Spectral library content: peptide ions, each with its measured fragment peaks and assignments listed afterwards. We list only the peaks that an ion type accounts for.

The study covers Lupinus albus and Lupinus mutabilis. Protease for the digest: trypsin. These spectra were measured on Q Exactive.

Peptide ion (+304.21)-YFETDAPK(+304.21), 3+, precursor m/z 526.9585
[274.690, 96] (y2++)
[277.120, 16] (internal FE)
[305.212, 25] (tag ion)
[440.280, 14] (a1+)
[451.317, 86] (y1+)
[468.275, 93] (b1+)
[548.369, 100] (y2+)
[587.352, 14] (a2+)
[615.343, 45] (b2+)
[619.408, 7] (y3+)
[744.386, 34] (b3+)
[827.423, 6] (b4-H2O+)
[942.450, 5] (b5-H2O+)
[960.459, 49] (b5+)
[1031.490, 6] (b6+)
Conf.: 0.99

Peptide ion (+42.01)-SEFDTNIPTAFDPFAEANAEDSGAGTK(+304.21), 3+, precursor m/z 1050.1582
[241.084, 98] (b2-H2O+)
[259.093, 32] (b2+)
[305.212, 24] (tag ion)
[316.167, 21] (internal PFA)
[378.170, 19] (a3+)
[406.164, 50] (b3+)
[445.209, 21] (internal PFAE)
[451.318, 100] (y1+)
[478.193, 17] (internal FDTN)
[503.181, 17] (b4-H2O+)
[521.190, 46] (b4+)
[552.363, 23] (y2+)
[604.227, 42] (b5-H2O+)
[609.387, 58] (y3+)
[622.234, 66] (b5+)
[680.426, 23] (y4+)
[718.271, 49] (b6-H2O+)
[737.444, 35] (y5+)
[824.469, 46] (y6+)
[831.360, 18] (b7-H2O+)
[849.362, 92] (b7+)
[884.932, 31] (y15++)
[939.502, 61] (y7+)
[1068.538, 53] (y8+)
[1139.576, 46] (y9+)
[1150.545, 71] (y20++)
[1253.615, 47] (y10+)
[1324.655, 42] (y11+)
[1453.695, 35] (y12+)
[1524.724, 35] (y13+)
[1768.866, 61] (y15+)
Conf.: 0.99

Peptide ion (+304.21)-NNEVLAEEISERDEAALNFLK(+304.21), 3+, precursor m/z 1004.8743
[305.211, 36] (tag ion)
[419.255, 28] (b1+)
[451.318, 100] (y1+)
[564.404, 23] (y2+)
[662.341, 30] (b3+)
[761.407, 15] (b4+)
[874.493, 22] (b5+)
[905.500, 13] (y13++)
[998.869, 97] (prec-H2O+++)
[1038.016, 28] (b16++)
[1094.556, 22] (b17++)
[1126.614, 25] (y17++)
[1151.571, 60] (b18++)
[1203.621, 18] (b8+)
[1225.108, 45] (b19++)
[1281.648, 43] (b20++)
Conf.: 0.99

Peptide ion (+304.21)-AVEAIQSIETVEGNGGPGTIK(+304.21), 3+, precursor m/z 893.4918
[229.118, 9] (internal VE)
[305.211, 11] (tag ion)
[376.248, 32] (b1+)
[401.260, 11] (y5-H2O++)
[410.267, 36] (y5++)
[451.316, 95] (y1+)
[458.770, 13] (y7-NH3++)
[475.317, 28] (b2+)
[564.400, 47] (y2+)
[604.359, 41] (b3+)
[675.396, 98] (b4+)
[722.469, 17] (y4+)
[788.480, 100] (b5+)
[819.521, 82] (y5+)
[876.545, 33] (y6+)
[887.484, 8] (prec-H2O+++)
[916.540, 74] (b6+)
[933.564, 60] (y7+)
[985.558, 66] (b7-H2O+)
[1003.571, 64] (b7+)
[1087.607, 12] (y9-NH3+)
[1098.644, 36] (b8-H2O+)
[1116.657, 21] (b8+)
[1216.645, 24] (y10-NH3+)
[1245.696, 40] (b9+)
[1328.734, 32] (b10-H2O+)
[1346.736, 16] (b10+)
[1427.812, 15] (b11-H2O+)
[1574.854, 11] (b12+)
Conf.: 0.90

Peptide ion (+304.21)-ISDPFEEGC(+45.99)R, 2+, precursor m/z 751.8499
[175.120, 15] (y1+)
[305.211, 22] (tag ion)
[381.140, 12] (y3+)
[390.300, 6] (a1+)
[418.294, 30] (b1+)
[505.325, 6] (b2+)
[620.355, 37] (b3+)
[883.346, 100] (y7+)
[1085.403, 24] (y9+)
Conf.: 0.95

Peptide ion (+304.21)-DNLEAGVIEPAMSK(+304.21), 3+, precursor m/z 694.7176
[305.212, 34] (tag ion)
[419.244, 25] (y5++)
[451.318, 100] (y1+)
[534.281, 14] (b2+)
[538.354, 27] (y2+)
[647.368, 16] (b3+)
[669.394, 20] (y3+)
[740.426, 13] (y4+)
[776.408, 24] (b4+)
[837.481, 44] (y5+)
[847.447, 16] (b5+)
[904.468, 60] (b6+)
[1003.536, 48] (b7+)
[1245.663, 14] (b9+)
Conf.: 0.99